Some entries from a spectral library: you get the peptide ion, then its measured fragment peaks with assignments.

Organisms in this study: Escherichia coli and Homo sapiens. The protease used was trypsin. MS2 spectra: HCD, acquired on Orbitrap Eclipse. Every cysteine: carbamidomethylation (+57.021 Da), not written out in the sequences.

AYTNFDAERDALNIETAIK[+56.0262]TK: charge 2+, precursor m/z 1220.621
129.102;14.27 (y_1-18),
140.106;62.14,
147.112;12.48 (y_1),
149.323;12.19,
149.330;24.69,
149.338;32.79,
149.347;69.04,
149.355;33.21,
149.363;24.73,
149.371;12.87,
181.550;15.36,
207.112;18.18 (a_2),
230.149;13.41 (y_2-18),
235.107;11.74 (b_2),
248.160;43.06 (y_2),
258.108;12.27,
286.176;20.03 (int(K[+56.0262]T)),
432.281;100.00 (y_3),
540.313;42.83,
545.365;25.56 (y_4),
616.401;17.74 (y_5),
717.450;19.69 (y_6),
741.335;14.17 (b_13^2),
741.837;17.36 (b_13^2 isotope),
798.377;11.55,
846.492;15.56 (y_7),
864.978;12.22 (y_15^2),
865.477;17.23 (y_15^2 isotope),
1183.498;19.40 (b_10),
1211.614;11.83 (precursor-18^2),
1212.114;23.57 (precursor-17^2),
1254.536;15.32 (b_11),
1367.621;26.27 (b_12),
1481.663;29.95 (b_13),
1566.746;17.80 (a_14),
1594.744;15.89 (b_14),
1723.790;20.72 (b_15),
1895.872;11.73 (b_17),
1896.867;15.21 (b_17 isotope),
1981.966;16.65
Confidence: fairly confident